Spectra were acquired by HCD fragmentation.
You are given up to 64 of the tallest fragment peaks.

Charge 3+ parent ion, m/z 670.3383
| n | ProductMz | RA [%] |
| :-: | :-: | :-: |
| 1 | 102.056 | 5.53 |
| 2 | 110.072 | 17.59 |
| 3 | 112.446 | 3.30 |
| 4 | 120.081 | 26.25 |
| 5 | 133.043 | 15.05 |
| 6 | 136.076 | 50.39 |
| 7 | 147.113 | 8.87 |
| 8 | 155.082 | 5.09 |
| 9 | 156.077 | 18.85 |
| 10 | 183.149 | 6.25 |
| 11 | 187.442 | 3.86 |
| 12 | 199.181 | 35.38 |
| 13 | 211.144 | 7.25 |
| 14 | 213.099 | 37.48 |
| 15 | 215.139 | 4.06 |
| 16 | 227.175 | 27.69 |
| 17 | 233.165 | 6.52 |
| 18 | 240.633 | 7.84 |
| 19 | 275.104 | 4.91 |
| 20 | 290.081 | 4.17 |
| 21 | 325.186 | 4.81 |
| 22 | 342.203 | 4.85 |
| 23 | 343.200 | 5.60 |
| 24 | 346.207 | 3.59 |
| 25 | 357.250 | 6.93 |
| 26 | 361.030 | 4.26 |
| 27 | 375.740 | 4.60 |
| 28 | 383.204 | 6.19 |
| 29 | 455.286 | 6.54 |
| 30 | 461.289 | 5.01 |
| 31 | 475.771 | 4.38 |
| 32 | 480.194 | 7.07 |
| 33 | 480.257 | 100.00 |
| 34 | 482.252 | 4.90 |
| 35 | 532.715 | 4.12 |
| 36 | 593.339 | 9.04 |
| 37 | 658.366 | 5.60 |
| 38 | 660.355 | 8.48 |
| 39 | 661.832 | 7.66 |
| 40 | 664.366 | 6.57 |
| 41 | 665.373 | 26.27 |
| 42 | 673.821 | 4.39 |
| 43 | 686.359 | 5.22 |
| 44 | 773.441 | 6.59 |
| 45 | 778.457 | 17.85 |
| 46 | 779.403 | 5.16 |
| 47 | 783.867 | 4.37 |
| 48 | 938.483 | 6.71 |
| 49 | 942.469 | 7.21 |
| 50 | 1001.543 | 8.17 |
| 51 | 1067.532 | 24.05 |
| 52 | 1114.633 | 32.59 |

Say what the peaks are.
102.056	imm. E
110.072	imm. H
120.081	imm. F
133.043	imm. C(cam)
136.076	imm. Y
155.082	PG internal
156.077	y1
183.149	a2
211.144	b2
213.099	y2
240.633	y5^2
290.081	C[+57.0215]E internal
325.186	PGIG internal
383.204	y4
461.289	b4
480.257	y5
593.339	y6
664.366	y7
665.373	b6
778.457	b7
779.403	y8
938.483	b8
942.469	y9
1067.532	b9

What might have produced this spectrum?
PLHLGFLC[+57.0215]EYDALPGIGH (confident)